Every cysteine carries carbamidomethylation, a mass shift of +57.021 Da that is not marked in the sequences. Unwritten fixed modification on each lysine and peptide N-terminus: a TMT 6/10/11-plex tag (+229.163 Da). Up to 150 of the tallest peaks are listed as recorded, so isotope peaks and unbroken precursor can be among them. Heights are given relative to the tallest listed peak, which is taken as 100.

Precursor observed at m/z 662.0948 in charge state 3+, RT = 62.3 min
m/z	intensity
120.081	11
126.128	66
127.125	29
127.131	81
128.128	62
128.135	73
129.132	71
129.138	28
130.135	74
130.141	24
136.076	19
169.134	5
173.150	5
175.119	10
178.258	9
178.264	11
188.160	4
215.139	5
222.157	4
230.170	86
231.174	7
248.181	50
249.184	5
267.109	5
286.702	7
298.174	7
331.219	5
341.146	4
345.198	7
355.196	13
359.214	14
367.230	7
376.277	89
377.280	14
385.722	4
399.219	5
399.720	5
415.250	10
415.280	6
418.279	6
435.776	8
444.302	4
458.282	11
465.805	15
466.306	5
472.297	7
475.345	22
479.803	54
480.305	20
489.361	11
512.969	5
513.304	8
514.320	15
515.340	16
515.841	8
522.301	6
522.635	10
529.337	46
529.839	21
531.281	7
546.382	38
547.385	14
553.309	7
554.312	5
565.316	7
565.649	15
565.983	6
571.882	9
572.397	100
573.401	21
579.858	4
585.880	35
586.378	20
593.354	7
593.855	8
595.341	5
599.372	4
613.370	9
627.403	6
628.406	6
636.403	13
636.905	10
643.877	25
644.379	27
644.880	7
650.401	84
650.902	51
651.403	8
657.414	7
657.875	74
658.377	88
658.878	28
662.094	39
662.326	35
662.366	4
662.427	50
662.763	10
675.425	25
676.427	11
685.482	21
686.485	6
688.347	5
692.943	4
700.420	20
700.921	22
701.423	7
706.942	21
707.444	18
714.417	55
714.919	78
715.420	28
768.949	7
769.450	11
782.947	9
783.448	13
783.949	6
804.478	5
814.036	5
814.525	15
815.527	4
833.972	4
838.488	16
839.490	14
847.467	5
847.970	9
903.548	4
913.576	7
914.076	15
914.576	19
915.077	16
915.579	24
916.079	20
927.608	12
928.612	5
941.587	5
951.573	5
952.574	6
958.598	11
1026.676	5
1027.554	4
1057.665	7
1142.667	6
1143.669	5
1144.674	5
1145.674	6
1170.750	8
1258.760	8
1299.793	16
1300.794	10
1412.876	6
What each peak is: 376.277 y1, 475.345 y2, 572.397 y3, 286.702 y3(2+), 685.482 y4, 814.525 y5, 927.608 y6, 1026.676 y7, 359.214 b1, 472.297 b2, 415.280 b3(2+), 958.598 b4, 479.803 b4(2+), 1057.665 b5, 529.337 b5(2+), 1170.750 b6, 585.880 b6(2+), 1299.793 b7, 650.401 b7(2+), 1412.876 b8, 706.942 b8(2+), 331.219 a1, 444.302 a2, 662.094 precursor(3+), 586.378 int KEV, 230.170 cleaved tag, 126.128 reporter ion, 127.125 reporter ion, 127.131 reporter ion, 128.128 reporter ion, 128.135 reporter ion, 129.132 reporter ion, 129.138 reporter ion, 130.135 reporter ion, 130.141 reporter ion, 231.174 cleaved tag iso1, 377.280 y1 iso1, 480.305 b4(2+) iso1, 529.839 b5(2+) iso1, 573.401 y3 iso1, 650.902 b7(2+) iso1, 651.403 b7(2+) iso2, 662.427 precursor(3+) iso1, 662.763 precursor(3+) iso2, 686.485 y4 iso1, 707.444 b8(2+) iso1, 815.527 y5 iso1, 928.612 y6 iso1, 1300.794 b7 iso1
Best hit: EIKEVIELPVK 0.99
PTMs: only the fixed ones; Formula: C84[13C]12H165N16[15N]3O24; Calculated mass: 1983.2588 Da; Share of listed intensity explained: 53%; Bond coverage: 10 of 10

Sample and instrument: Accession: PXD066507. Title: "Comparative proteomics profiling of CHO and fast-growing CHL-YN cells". organism=Cricetulus griseus. Experimental condition: tmt channels: CHO-K1-IgG cells, CHL-YN-IgG cells, lung tissue (triplicates); fraction: 12. The protein sample was treated with trypsin for digestion. MS instrument: Orbitrap Fusion Lumos | fragmentation: HCD.